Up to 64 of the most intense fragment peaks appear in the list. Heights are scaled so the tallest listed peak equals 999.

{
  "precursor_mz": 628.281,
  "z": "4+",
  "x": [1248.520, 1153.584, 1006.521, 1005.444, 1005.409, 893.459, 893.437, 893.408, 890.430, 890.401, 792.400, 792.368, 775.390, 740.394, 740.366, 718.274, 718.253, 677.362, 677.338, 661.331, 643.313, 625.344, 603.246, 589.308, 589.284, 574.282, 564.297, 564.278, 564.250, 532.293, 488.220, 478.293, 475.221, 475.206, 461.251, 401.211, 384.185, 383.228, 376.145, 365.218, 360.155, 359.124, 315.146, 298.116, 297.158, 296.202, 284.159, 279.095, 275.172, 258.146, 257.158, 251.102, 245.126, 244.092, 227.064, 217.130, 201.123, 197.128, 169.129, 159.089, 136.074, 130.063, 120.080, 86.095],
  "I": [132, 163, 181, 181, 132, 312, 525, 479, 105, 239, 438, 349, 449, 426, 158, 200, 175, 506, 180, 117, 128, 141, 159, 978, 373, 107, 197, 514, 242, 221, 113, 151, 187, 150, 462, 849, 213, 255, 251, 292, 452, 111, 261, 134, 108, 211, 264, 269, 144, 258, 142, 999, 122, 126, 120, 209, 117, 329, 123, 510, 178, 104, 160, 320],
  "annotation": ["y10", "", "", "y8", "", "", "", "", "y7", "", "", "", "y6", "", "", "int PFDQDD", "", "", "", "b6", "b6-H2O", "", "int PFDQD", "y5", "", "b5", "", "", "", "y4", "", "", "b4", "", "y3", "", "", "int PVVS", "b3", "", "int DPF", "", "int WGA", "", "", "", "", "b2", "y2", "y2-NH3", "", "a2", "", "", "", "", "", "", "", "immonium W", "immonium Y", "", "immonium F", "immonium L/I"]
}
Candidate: DYPVVSIEDPFDQDDWGAWQK (prob. 0.99)
Modifications: none; Molecular formula: C115H156N26O38; Bond coverage: 13 of 20; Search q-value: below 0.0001; From protein: Alpha-enolase (ENO1, P06733); Measured neutral mass: 2509.095 Da

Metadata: Material from Homo sapiens was analysed. Deep one-shot shotgun proteome profiling of an adult human dermal fibroblast cell line using a two-meter monolithic silica C18 capillary column without prefractionation. Triplicate measurements were merged to build a customised protein database for a project on iPS cells. The protein sample was treated with trypsin for digestion. The mass spectrometer used for acquisition was TripleTOF 5600.